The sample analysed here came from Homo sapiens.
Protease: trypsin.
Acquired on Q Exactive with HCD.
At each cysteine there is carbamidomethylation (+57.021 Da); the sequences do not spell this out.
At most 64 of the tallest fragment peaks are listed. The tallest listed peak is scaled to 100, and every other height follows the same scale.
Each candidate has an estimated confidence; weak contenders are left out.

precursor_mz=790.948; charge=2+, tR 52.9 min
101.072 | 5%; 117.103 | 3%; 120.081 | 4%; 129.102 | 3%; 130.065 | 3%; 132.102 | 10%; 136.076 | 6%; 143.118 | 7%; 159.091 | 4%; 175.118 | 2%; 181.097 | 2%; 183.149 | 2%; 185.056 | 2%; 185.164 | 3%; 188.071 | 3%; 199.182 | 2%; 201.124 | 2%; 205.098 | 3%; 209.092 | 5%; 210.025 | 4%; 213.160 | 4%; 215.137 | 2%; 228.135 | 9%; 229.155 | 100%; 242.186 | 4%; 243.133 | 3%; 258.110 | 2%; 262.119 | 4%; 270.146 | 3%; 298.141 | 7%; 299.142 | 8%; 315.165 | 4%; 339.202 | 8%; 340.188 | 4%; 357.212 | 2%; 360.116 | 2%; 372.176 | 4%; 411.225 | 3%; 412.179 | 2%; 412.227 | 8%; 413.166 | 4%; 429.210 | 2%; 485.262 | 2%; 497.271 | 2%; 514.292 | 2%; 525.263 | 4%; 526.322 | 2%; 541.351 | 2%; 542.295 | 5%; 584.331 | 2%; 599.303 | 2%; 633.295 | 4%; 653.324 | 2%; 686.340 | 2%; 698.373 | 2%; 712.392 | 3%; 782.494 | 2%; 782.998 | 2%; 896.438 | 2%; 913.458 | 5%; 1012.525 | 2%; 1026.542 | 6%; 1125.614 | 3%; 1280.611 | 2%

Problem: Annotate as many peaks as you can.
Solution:
imm. Q: 101.072
y1: 132.102
internal LV-CO: 185.164
internal IS: 201.124
internal LV: 213.160
internal LE-CO: 215.137
b3: 228.135
y2: 229.155
internal LE: 243.133
b4: 315.165
y3-H2O: 339.202
y3-NH3: 340.188
y3: 357.212
internal LEE: 372.176
b5-NH3: 412.179
b5: 429.210
internal ILEE: 485.262
b6-NH3: 525.263
b6: 542.295
b9-NH3: 896.438
b9: 913.458
b10: 1026.542
b11: 1125.614

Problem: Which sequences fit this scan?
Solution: GGISNILEELVVQPL
Probability correct: 99%